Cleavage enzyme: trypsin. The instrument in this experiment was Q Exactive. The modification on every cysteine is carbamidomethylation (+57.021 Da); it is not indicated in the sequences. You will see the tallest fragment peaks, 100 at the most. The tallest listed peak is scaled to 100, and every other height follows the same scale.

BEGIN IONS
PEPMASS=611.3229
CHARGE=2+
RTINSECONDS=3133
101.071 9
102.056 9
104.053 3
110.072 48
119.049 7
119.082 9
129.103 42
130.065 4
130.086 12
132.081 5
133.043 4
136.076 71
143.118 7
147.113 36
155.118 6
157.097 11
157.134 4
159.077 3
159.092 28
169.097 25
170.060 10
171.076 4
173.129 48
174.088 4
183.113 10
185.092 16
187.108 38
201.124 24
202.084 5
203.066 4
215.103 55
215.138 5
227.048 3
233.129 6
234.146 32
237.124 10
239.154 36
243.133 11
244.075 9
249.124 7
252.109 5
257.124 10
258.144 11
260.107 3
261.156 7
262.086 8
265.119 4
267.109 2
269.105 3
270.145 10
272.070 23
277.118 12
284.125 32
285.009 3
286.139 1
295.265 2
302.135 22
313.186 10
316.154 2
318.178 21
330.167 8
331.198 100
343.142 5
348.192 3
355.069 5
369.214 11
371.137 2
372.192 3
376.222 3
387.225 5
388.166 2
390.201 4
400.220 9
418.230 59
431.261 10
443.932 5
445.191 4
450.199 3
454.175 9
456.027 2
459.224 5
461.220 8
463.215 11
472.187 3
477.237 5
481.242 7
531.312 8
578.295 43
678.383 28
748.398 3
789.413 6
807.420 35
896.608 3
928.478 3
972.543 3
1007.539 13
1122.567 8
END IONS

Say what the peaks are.
y1 +K 147.113
y2 +S 234.146
y3 +P 331.198
y4 +S 418.230
y5 +L 531.312
y6 +F 678.383
y7 +E 807.420
y9 +SI 1007.539
y10 +D 1122.567
b2 +VD 215.103
b3 +S 302.135
y1-H2O 129.103
y1-NH3 130.086
y3-H2O 313.186
y4-H2O 400.220
y7-H2O 789.413
b3-H2O 284.125
a2 187.108
internal SIE 330.167
internal FLS 348.192
internal IEF-H2O 372.192
internal IEF 390.201
internal DSIE 445.191
internal SIEF 477.237
immonium E 102.056

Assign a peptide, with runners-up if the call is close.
{"VDSIEFLSPSK": "99%"}

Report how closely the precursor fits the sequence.
The theoretical m/z is 611.3217, which gives an error of +1.9 ppm.